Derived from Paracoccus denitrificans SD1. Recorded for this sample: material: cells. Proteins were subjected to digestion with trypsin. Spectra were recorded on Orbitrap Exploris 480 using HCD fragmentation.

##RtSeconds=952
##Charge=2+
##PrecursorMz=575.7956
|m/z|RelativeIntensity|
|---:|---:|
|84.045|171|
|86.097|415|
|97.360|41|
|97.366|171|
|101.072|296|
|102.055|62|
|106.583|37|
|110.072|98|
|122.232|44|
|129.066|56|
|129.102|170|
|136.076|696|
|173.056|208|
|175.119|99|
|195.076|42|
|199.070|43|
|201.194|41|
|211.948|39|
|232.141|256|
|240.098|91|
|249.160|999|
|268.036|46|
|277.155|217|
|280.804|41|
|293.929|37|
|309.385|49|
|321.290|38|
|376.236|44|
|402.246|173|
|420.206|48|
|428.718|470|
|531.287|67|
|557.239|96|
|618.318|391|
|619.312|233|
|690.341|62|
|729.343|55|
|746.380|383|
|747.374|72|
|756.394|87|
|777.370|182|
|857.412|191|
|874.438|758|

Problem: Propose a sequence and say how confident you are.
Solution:
1. YIQQSEAVGR | secure

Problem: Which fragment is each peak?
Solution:
m/z 84.045: Imm-E-H2O
m/z 86.097: Imm-L/I
m/z 101.072: Imm-Q
m/z 102.055: Imm-E
m/z 136.076: Imm-Y
m/z 175.119: y1
m/z 232.141: y2
m/z 249.160: a2
m/z 277.155: b2
m/z 402.246: y4
m/z 428.718: y8-H2O++
m/z 531.287: y5
m/z 618.318: y6
m/z 746.380: y7
m/z 857.412: y8-NH3
m/z 874.438: y8